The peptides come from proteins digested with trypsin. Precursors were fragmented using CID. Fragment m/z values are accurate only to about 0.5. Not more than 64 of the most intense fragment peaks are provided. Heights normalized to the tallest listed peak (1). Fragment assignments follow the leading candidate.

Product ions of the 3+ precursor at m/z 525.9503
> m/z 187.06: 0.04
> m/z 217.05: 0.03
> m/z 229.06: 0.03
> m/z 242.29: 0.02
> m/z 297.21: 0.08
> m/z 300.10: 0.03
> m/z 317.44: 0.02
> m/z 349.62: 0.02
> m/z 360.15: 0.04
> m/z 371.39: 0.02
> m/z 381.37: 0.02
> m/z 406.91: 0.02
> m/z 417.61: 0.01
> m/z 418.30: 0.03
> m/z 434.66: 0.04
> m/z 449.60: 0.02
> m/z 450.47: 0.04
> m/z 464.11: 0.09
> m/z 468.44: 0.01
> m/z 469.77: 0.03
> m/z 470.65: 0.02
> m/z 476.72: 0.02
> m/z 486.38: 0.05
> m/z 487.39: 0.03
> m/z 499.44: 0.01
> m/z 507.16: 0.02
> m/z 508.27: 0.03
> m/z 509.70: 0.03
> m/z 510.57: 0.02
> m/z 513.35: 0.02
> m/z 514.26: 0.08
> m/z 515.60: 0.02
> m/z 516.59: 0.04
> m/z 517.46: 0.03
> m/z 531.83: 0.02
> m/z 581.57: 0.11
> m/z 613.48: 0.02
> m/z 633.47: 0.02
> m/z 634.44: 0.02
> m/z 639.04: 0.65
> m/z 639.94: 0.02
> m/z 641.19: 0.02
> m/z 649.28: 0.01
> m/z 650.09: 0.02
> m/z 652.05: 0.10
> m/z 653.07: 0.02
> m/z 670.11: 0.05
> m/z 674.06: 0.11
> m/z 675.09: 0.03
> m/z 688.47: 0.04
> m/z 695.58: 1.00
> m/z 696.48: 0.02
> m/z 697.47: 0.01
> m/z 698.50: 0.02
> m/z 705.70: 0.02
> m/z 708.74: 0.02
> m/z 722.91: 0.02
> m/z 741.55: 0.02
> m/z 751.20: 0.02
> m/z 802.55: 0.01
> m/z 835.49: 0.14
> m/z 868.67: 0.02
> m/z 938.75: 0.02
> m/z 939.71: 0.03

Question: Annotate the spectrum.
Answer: 371.39 y6²⁺; 450.47 y8²⁺ +SA; 531.83 y9²⁺ +Y; 581.57 y10²⁺ +V; 639.04 y11²⁺ +D; 695.58 y12²⁺ +I; 464.11 y12³⁺; 187.06 b2 +GE; 300.10 b3 +I; 514.26 b5 +DV; 835.49 b8 +YSA; 418.30 b8²⁺

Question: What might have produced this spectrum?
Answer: GEIDVYSAPVLREK (very high, 99%)

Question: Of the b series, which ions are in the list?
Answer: b2, b3, b5 and b8.